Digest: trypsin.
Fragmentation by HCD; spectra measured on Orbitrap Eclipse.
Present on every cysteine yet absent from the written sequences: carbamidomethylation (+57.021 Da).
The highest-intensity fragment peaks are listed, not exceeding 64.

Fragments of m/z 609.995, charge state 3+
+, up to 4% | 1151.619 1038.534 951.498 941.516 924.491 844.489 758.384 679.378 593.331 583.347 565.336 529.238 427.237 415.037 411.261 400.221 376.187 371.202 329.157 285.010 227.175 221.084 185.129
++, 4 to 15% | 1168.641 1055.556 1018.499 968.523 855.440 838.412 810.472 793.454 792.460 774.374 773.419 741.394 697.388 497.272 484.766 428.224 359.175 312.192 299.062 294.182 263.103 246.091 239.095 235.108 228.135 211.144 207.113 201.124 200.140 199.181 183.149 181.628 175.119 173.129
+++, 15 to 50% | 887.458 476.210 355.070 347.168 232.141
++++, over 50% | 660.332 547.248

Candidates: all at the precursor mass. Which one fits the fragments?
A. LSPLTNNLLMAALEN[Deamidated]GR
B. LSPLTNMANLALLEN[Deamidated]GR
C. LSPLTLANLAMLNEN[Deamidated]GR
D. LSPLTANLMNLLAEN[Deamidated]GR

D, sequence LSPLTANLMNLLAEN[Deamidated]GR. Match counts for b and y ions: 8 for A, 8 for B, 8 for C and 17 for D.

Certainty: near certain, 99%
Fragment matches: 173.129 a2, 175.119 y1, 183.149 PL-CO internal, 185.129 LA internal, 199.181 LL-CO internal, 200.140 NL-CO internal, 201.124 b2, 211.144 PL internal, 227.175 LL internal, 228.135 NL internal, 232.141 y2, 246.091 MN internal, 294.182 PLT-H2O internal, 312.192 PLT internal, 329.157 y3-H2O, 347.168 y3, 359.175 NLM internal, 400.221 LTAN internal, 411.261 b4, 476.210 y4, 497.272 PLTAN internal, 529.238 y5-H2O, 547.248 y5, 565.336 b6-H2O, 583.347 b6, 660.332 y6, 679.378 b7-H2O, 697.388 b7, 773.419 y7, 792.460 b8-H2O, 810.472 b8, 887.458 y8, 924.491 b9-NH3, 941.516 b9, 1018.499 y9, 1038.534 b10-NH3, 1055.556 b10, 1151.619 b11-NH3, 1168.641 b11